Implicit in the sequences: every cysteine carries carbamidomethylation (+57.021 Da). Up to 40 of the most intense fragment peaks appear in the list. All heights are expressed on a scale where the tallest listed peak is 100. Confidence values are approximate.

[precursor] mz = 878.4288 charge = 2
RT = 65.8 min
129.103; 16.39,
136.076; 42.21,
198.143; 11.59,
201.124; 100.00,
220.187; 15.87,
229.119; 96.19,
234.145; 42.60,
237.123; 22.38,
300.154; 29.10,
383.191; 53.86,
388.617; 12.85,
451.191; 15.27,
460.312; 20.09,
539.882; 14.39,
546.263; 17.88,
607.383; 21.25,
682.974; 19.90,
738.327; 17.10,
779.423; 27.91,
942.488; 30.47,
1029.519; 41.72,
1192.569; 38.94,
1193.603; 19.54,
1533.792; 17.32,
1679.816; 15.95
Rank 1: DLATYYSYGDFLLSK
Est. probability: 99%
Formula: C83H118N16O26
Calculated mass: 1754.8403 Da
Precursor error: +1.6 ppm
Cleavages seen: 9 of 14
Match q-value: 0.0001
Source protein: 28S rRNA (cytosine-C(5))-methyltransferase (Nop2, Q922K7)
Protein positions: 258-272
Assigned peaks: 129.103: y1-H2O, 136.076: imm Y, 201.124: a2, 229.119: b2, 234.145: y2, 300.154: b3, 383.191: b4-H2O, 460.312: y4, 546.263: b5-H2O, 607.383: y5, 779.423: y7, 942.488: y8, 1029.519: y9, 1192.569: y10

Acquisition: Organism: Mus musculus. The sample was digested using trypsin. Instrument: Q Exactive (fragmentation by HCD).